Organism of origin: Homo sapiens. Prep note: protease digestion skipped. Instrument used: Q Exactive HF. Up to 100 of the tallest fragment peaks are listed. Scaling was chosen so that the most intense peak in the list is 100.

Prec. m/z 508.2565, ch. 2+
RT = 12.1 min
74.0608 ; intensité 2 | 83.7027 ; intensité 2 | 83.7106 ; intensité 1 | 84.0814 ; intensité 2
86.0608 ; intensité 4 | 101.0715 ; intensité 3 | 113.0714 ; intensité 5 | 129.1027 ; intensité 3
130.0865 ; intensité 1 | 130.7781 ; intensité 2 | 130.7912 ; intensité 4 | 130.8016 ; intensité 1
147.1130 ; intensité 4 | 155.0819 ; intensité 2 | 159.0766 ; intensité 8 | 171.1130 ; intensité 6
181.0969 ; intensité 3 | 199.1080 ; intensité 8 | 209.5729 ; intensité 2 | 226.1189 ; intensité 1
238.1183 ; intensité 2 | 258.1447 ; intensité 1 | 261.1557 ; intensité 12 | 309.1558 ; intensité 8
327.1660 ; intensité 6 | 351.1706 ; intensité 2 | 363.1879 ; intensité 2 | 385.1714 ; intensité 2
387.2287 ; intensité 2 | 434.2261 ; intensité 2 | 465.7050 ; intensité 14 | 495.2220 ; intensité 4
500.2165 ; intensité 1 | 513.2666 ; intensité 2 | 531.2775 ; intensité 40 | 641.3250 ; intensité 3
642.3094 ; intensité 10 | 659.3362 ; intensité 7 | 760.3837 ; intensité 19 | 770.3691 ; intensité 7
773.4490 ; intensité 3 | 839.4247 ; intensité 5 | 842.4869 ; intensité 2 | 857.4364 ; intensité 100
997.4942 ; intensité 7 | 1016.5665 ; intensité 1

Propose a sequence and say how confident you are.
GTPTQPASEK (0.99)

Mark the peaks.
  857.4364 y8
  531.2775 y5
  760.3837 y7
  642.3094 y6-NH3
  309.1558 internal PTQ-H2O
  199.1080 internal TP
  159.0766 b2
  659.3362 y6
  171.1130 internal TP-CO
  327.1660 internal PTQ
  839.4247 y8-H2O
  147.1130 y1
  129.1027 y1-H2O
  641.3250 y6-H2O
  101.0715 imm(Q)
  181.0969 internal TP-H2O
  84.0814 imm(K-NH3)
  363.1879 y3
  434.2261 y4
  385.1714 internal PASE
  74.0608 imm(T)
  513.2666 y5-H2O
  238.1183 b3-H2O
  226.1189 internal QP
  258.1447 y2-H2O
  130.0865 y1-NH3

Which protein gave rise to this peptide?
Protein DEK (DEK, P35659), residues 12 to 21.

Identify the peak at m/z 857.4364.
At m/z 857.4364: y8, corresponding to the last 8 residues (PTQPASEK), charge 1+.